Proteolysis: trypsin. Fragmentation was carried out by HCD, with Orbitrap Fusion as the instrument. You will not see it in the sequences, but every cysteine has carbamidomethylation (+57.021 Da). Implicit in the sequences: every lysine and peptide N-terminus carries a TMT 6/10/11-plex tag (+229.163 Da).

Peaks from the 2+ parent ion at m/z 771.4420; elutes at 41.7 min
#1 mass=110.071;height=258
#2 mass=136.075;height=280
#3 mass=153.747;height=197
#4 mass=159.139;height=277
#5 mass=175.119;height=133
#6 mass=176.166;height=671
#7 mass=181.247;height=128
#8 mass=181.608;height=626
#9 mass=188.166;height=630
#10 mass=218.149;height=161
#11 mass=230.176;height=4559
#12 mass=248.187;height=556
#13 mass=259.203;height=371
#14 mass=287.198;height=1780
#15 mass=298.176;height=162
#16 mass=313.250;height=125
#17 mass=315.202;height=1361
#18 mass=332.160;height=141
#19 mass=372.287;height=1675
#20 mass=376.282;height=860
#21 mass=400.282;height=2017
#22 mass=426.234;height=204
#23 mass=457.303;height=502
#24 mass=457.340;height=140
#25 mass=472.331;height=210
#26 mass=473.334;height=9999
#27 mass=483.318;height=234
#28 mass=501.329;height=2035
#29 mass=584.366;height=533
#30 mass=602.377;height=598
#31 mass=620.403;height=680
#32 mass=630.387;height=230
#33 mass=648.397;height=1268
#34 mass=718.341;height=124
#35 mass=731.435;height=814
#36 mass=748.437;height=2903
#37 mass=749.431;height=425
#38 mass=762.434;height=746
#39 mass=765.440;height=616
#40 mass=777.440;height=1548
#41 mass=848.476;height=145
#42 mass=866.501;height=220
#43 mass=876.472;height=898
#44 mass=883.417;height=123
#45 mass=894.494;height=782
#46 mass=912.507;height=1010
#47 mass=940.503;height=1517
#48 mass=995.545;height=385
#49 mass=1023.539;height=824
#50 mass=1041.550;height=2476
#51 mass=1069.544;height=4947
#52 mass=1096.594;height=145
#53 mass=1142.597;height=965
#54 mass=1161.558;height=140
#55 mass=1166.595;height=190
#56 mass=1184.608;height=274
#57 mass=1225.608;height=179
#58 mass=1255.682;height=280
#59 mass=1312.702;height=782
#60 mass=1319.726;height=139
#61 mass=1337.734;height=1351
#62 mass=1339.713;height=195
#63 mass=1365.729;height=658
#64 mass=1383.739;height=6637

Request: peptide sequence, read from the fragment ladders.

The neutral mass calculated from the precursor m/z 771.4420 and charge 2+ is 1540.869 Da.

y ladder, starting at 19.018 for water plus a proton, read from the C-terminus:
y1 376.282: +357.264 = K(+229.16)
y2 473.334: +97.052 = P
y3 602.377: +129.043 = E
y4 765.440: +163.063 = Y
y5 894.494: +129.054 = tentatively E
y6 1041.550: +147.056 = F
y7 1142.597: +101.047 = T
y8 1255.682: +113.085 = L/I
How far from the last y ion to MH+? 286.19 = G with the terminal +229.16

b series, read from the N-terminus, beginning at a proton (1.007):
b1 287.198: +286.191 = G with the terminal +229.16
b2 400.282: +113.084 = L/I
b3 501.329: +101.047 = T
b4 648.397: +147.068 = F
b5 777.440: +129.043 = tentatively E
b6 940.503: +163.063 = Y
b7 1069.544: +129.041 = E
b8 1166.595: +97.051 = P
Gap between the last b ion and the whole peptide (MH+, less water): 357.27 = K(+229.16)

Result: GLTF[129.043 Da]YEPK, incomplete where a mass is shown. Leu and Ile weigh the same, so both are written L.

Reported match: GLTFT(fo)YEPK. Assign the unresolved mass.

- T(fo): calculated 129.043, observed 129.043
The peptide's calculated mass is 1540.854 Da.

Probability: 90%
Annotated peaks:
m/z 473.33: y2
m/z 1069.54: b7
m/z 1041.55: y6
m/z 501.33: b3
m/z 400.28: b2
m/z 287.20: b1
m/z 372.29: a2
m/z 777.44: b5
m/z 940.50: b6
m/z 648.40: b4
m/z 912.51: a6
m/z 1142.60: y7
m/z 876.47: y5-H2O
m/z 376.28: y1
m/z 1023.54: y6-H2O
m/z 894.49: y5
m/z 762.43: parent-H2O++
m/z 620.40: a4
m/z 765.44: y4
m/z 602.38: y3
m/z 584.37: y3-H2O
m/z 259.20: a1
m/z 1255.68: y8
m/z 136.08: Imm-Y
m/z 483.32: b3-H2O
m/z 630.39: b4-H2O
m/z 1166.60: b8